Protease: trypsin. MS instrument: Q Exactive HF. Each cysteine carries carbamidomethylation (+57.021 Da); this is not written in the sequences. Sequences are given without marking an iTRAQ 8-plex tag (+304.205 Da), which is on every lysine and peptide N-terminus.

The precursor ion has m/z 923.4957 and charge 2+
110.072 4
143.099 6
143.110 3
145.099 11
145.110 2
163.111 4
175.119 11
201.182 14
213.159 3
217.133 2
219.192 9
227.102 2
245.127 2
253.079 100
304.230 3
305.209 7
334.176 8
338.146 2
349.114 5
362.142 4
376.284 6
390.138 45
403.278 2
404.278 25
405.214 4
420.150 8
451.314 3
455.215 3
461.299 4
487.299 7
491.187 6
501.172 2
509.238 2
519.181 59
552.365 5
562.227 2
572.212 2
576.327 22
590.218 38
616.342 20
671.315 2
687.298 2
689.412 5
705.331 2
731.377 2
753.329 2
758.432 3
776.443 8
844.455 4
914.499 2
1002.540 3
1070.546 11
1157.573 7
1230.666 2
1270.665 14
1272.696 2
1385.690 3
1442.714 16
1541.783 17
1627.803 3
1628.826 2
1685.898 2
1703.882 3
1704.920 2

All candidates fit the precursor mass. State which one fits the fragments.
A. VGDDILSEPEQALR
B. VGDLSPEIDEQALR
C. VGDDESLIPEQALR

B. Matched fragment ions of the b and y series: 10 for A, 17 for B and 10 for C.

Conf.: 99%
Peak labels:
ion	m/z
y1	175.119
a1	376.284
b1	404.278
internal PEID	455.215
b2	461.299
y4	487.299
b3	576.327
y5	616.342
b4	689.412
y6	731.377
b5-H2O	758.432
b5	776.443
y7	844.455
precursor-H2O^2	914.499
b7	1002.540
y9	1070.546
y10	1157.573
b9	1230.666
y11	1270.665
y12	1385.690
y13	1442.714